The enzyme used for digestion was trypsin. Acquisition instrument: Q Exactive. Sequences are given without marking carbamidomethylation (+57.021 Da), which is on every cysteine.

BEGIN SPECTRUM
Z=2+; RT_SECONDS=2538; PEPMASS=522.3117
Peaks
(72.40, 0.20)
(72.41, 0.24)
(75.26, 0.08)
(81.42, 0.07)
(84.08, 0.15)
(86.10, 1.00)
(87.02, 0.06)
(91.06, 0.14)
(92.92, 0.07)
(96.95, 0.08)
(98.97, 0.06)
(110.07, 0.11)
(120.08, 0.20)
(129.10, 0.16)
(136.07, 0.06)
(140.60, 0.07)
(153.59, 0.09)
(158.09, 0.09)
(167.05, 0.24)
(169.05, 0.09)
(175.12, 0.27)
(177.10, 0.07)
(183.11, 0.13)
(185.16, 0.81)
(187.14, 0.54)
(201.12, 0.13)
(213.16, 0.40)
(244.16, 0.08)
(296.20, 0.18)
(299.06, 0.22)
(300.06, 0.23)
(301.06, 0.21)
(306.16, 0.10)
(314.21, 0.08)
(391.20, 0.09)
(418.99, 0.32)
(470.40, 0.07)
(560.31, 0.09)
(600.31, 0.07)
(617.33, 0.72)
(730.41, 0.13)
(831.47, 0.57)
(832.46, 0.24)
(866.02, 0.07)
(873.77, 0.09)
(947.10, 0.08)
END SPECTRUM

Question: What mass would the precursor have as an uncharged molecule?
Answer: 1042.609 Da [(m/z − 1.00728) × 2].

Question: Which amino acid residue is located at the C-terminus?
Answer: Arginine, symbol R.

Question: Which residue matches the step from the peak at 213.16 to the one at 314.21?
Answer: Observed 101.05, residue mass 101.05, matched to threonine (T).

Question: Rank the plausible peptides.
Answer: LVTIGLNASR
Confidence: 0.99
Close rivals: -

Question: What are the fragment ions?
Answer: imm(L/I) 86.10 | y1-NH3 158.09 | y1 175.12 | internal VT-H2O 183.11 | a2 185.16 | internal VT 201.12 | b2 213.16 | b3-H2O 296.20 | b3 314.21 | y5 560.31 | y6-NH3 600.31 | y6 617.33 | y7 730.41 | y8 831.47